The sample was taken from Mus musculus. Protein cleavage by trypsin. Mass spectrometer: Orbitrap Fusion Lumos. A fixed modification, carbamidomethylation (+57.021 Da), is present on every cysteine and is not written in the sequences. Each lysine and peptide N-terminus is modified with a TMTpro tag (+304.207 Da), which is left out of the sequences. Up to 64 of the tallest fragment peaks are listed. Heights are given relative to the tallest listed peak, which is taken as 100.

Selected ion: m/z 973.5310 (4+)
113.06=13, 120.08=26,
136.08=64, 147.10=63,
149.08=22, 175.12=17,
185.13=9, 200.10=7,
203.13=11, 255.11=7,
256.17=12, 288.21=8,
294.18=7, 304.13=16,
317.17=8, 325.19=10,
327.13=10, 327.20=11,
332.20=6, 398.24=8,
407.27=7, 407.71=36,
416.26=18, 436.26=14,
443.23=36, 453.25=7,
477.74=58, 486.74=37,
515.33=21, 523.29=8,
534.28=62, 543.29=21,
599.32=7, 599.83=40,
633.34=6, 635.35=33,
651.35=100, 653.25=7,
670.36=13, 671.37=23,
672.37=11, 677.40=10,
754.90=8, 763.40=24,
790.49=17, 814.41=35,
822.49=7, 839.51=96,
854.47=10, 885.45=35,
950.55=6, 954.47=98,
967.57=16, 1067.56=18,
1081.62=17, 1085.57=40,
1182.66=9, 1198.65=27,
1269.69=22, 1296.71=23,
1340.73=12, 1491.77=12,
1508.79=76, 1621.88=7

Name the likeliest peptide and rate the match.
#1 MSQYASLLAAQGSIAAALAFLPDNTNQPNIVQLR (99%)

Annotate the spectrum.
b3 651.35, b6-H2O 954.47, y7 839.51, y13 1508.79, imm Y 136.08, b7 1085.57, b5 885.45, b4 814.41, b8 1198.65, imm F 120.08, y11 1296.71, b9 1269.69, y4 515.33, y3 416.26, b7-H2O 1067.56, y1 175.12, y9 1081.62, y8 967.57, b1 436.26, b10 1340.73, internal LAA 256.17, y13-NH3 1491.77, internal NIV 327.20, internal PDN 327.13, internal PNI 325.19, y10 1182.66, y13^2 754.90, y2 288.21, b2 523.29, y14 1621.88, internal AQ 200.10, y7-NH3 822.49, internal QPNI 453.25, y8-NH3 950.55, internal LAF 332.20, b3-H2O 633.34

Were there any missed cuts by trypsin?
Zero missed sites.